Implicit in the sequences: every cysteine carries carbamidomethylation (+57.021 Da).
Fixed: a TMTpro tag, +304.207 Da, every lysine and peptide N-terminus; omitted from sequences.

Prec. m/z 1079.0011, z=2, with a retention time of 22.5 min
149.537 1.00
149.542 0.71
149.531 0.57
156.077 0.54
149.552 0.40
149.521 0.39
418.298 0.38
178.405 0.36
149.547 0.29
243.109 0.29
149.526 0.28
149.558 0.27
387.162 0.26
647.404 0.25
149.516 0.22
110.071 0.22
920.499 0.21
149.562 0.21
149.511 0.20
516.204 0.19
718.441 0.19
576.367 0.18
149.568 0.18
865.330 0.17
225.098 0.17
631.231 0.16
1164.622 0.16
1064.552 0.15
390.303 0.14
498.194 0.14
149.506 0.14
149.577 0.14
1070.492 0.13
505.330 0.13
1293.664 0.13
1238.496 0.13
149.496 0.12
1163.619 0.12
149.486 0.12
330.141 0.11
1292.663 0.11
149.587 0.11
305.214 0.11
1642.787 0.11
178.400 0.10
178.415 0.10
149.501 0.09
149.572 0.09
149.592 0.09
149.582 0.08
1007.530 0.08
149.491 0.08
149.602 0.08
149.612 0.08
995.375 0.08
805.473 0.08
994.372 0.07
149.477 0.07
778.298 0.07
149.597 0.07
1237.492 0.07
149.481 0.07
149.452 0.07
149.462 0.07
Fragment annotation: H immonium at 110.071 | y1 at 156.077 | y2-H2O at 225.098 | y2 at 243.109 | whole tag at 305.214 | y3 at 330.141 | y4 at 387.162 | a1 at 390.303 | b1 at 418.298 | y5-H2O at 498.194 | b2 at 505.330 | y5 at 516.204 | b3 at 576.367 | y6 at 631.231 | b4 at 647.404 | b5 at 718.441 | y7 at 778.298 | b6 at 805.473 | y8 at 865.330 | b7 at 920.499 | y9 at 994.372 | y9 iso1 at 995.375 | b8 at 1007.530 | b9 at 1064.552 | p-NH3++ at 1070.492 | b10 at 1163.619 | b10 iso1 at 1164.622 | y12 at 1237.492 | b11 at 1292.663 | b11 iso1 at 1293.664
Peptide candidates: {"ISAAASDSGVESFDEGSSH": 0.99}
Calculated monoisotopic mass: 2155.9830 Da; Precursor error: +2.1 ppm; Matched intensity: 42%; Backbone bonds with an ion: 18 of 18; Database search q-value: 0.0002; Species: Homo sapiens; Order not fixed by the main ion series: none

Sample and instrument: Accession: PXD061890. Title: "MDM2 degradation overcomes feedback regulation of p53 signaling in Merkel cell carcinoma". Source organism: Homo sapiens. The protease here was trypsin. Instrument: Orbitrap Fusion Lumos (fragmentation by HCD).